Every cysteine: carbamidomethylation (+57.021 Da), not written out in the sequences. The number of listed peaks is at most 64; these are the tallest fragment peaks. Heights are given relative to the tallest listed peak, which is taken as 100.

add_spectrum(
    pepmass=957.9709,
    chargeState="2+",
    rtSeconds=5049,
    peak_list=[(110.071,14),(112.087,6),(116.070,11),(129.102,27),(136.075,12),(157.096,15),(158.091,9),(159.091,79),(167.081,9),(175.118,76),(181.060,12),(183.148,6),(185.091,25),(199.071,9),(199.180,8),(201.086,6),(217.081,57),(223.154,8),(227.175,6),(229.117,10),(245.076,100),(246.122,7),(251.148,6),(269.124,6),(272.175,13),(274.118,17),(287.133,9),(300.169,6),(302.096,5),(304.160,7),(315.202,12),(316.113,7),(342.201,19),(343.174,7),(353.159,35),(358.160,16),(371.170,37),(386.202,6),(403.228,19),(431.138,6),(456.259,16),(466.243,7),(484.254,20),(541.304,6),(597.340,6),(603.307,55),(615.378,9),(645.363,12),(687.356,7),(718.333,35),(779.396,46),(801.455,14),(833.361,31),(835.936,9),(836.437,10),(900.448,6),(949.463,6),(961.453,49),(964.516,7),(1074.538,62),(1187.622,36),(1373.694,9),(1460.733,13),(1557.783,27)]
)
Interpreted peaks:
* 112.087 = imm. R-NH3
* 157.096 = int(PS-CO)
* 158.091 = y1-NH3
* 159.091 = imm. W
* 167.081 = int(PS-H2O)
* 175.118 = y1
* 185.091 = int(PS)
* 199.180 = int(II-CO)
* 201.086 = int(AE)
* 217.081 = a2
* 227.175 = int(II)
* 229.117 = int(EV)
* 245.076 = b2
* 246.122 = int(SW-CO)
* 272.175 = int(WI-CO)
* 274.118 = int(SW)
* 287.133 = y2-NH3
* 300.169 = int(WI)
* 302.096 = int(DDA)
* 304.160 = y2
* 316.113 = int(DAE)
* 353.159 = int(PSW-H2O)
* 358.160 = b3
* 371.170 = int(PSW)
* 386.202 = y3-NH3
* 403.228 = y3
* 431.138 = int(DDAE)
* 484.254 = int(LPSW)
* 597.340 = int(PSWII)
* 603.307 = y5
* 687.356 = y11++
* 718.333 = y6
* 779.396 = y13++
* 833.361 = y7
* 835.936 = y14++
* 836.437 = y14++ iso1
* 949.463 = precursor-NH3++
* 961.453 = y8
* 1074.538 = y9
* 1187.622 = y10
* 1373.694 = y11
* 1460.733 = y12
* 1557.783 = y13
Proposed sequence: DELPSWIIKDDAEVER
Assignment confidence: 0.99
Lower-ranked matches: none in contention
Error: -5.1 ppm | Matched intensity: 82% | Bond coverage: 13 of 15 | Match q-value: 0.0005 | Observed mass: 1913.927 Da

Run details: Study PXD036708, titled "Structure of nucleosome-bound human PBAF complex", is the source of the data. The analysed material came from Homo sapiens. Sample details: strain: Expi293F; material: purified recombinant PBAF complex bound to acetylated nucleosome; treatment: DSS cross-linking with ADP-BeF3. Digestion was done with trypsin. Spectra from Q Exactive, fragmentation method HCD.